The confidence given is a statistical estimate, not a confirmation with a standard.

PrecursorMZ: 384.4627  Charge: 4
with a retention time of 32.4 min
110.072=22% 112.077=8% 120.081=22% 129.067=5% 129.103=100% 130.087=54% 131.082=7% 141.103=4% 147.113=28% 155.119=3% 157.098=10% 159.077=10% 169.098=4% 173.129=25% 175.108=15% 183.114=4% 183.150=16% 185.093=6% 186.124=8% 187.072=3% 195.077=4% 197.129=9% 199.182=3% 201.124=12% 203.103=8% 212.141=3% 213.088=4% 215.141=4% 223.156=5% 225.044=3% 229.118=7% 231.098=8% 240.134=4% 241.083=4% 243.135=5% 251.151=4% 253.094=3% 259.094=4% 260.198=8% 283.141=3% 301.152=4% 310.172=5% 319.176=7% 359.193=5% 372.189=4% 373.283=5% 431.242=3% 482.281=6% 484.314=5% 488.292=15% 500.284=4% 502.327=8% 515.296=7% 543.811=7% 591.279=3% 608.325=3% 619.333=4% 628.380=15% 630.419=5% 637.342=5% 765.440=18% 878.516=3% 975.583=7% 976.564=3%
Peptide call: TTVEEPIHIRPDK
Probability: 0.99
Modified residues: none
Formula: C67H111N19O22
Precursor mass error: +4.3 ppm
Matched intensity: 51%
Bond coverage: 8 of 12
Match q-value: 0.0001
From protein: Nitrite oxidoreductase subunit B (narH, Q1PZD5)
Peak assignments: 147.11 (y1 +K); 359.19 (y3 +PD); 515.30 (y4 +R); 628.38 (y5 +I); 765.44 (y6 +H); 878.52 (y7 +I); 975.58 (y8 +P); 488.29 (y8(2+)); 203.10 (b2 +TT); 129.10 (y1-H2O); 130.09 (y1-NH3); 543.81 (y9-H2O(2+)); 608.33 (y10-H2O(2+)); 185.09 (b2-H2O); 175.11 (a2); 110.07 (Imm-H)
Likely also present: GKDAFKELLK (3+, m/z 383.56): 186.12 (b2); 260.20 (y2); 301.15 (b3); 372.19 (b4); 373.28 (y3); 502.33 (y4); 630.42 (y5)

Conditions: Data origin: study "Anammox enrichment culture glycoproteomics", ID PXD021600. The study covers Candidatus Kuenenia stuttgartensis and Candidatus Brocadia sapporoensis. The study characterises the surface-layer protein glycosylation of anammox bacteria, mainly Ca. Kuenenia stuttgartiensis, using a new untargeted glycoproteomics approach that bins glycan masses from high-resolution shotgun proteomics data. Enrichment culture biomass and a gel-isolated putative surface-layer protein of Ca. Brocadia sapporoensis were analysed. Experimental condition: material: enrichment culture biomass. Protease: trypsin. The instrument was Q Exactive, and the fragmentation method was HCD.